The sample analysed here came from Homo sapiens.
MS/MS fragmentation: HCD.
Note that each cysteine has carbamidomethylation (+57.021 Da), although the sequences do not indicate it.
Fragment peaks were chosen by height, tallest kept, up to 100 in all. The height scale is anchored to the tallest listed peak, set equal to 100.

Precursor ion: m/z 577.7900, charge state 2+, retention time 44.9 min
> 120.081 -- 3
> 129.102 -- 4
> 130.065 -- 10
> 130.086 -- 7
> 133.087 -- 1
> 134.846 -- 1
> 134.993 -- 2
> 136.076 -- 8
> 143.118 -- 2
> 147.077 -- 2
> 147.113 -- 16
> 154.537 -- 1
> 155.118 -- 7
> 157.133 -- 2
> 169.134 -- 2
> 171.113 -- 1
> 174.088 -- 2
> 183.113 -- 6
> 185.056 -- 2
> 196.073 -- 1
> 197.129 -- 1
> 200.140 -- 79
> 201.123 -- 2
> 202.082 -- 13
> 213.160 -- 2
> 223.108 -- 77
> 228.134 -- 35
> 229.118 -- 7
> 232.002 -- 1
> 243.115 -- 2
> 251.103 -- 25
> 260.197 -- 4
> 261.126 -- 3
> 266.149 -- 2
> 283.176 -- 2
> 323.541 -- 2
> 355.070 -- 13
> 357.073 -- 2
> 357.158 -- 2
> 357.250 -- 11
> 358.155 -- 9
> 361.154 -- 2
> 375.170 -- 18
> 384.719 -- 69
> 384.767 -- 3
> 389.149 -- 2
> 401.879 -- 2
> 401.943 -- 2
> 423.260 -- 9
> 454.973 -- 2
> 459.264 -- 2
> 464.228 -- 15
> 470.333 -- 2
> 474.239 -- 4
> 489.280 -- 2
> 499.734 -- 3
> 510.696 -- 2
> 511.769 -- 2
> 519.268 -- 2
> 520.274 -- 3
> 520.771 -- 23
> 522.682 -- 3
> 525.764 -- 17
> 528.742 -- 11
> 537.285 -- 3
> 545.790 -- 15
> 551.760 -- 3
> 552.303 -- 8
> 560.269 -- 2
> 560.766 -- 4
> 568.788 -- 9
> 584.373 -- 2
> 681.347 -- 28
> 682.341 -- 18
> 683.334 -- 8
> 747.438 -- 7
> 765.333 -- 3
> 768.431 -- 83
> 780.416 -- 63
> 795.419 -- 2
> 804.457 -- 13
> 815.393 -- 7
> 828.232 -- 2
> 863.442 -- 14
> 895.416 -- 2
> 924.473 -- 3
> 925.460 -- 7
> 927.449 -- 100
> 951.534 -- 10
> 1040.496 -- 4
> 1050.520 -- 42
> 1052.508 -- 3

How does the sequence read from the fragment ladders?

Taking the precursor at m/z 577.7900 with its charge of 2+, we get a neutral mass of 1153.565 Da.

y series (read from the C-terminus; start 19.018, water plus a proton):
y1 147.113: +128.095 = K
y2 260.197: +113.084 = L/I
y3 423.260: +163.063 = Y
y4 552.303: +129.043 = E
y5 681.347: +129.044 = E
y6 780.416: +99.069 = V
y7 927.449: +147.033 = M(+15.99)
Whole peptide (MH+) minus the last y ion: 227.12 = possibly A + R, or L/I + N, or Q + V (order not shown)

b series, read from the N-terminus, starting from a proton (1.007):
b2 228.134: +227.127 = possibly A + R, or L/I + N, or Q + V (order not shown)
b3 375.170: +147.036 = M(+15.99)
b4 474.239: +99.069 = V

What the steps support is [227.127 Da]M[+15.9949]VEEYLK; they leave the rest open. Each L may be isoleucine.

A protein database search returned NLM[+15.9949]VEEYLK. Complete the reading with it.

NL weighs 227.127, for the gap of 227.127.
Its calculated mass is 1153.569 Da, and the precursor gives 1153.565.

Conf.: confident
Explained peaks:
m/z 147.11: y1
m/z 260.20: y2
m/z 423.26: y3
m/z 552.30: y4
m/z 681.35: y5
m/z 780.42: y6
m/z 927.45: y7
m/z 464.23: y7^2+
m/z 520.77: y8^2+
m/z 228.13: b2
m/z 375.17: b3
m/z 474.24: b4
m/z 129.10: y1-18
m/z 130.09: y1-17
m/z 511.77: y8-18^2+
m/z 357.16: b3-18
m/z 200.14: a2
m/z 545.79: prec-64^2+
m/z 568.79: prec-18^2+
m/z 201.12: internal VE-28
m/z 229.12: internal VE
m/z 261.13: internal LM[+15.9949]
m/z 136.08: immonium Y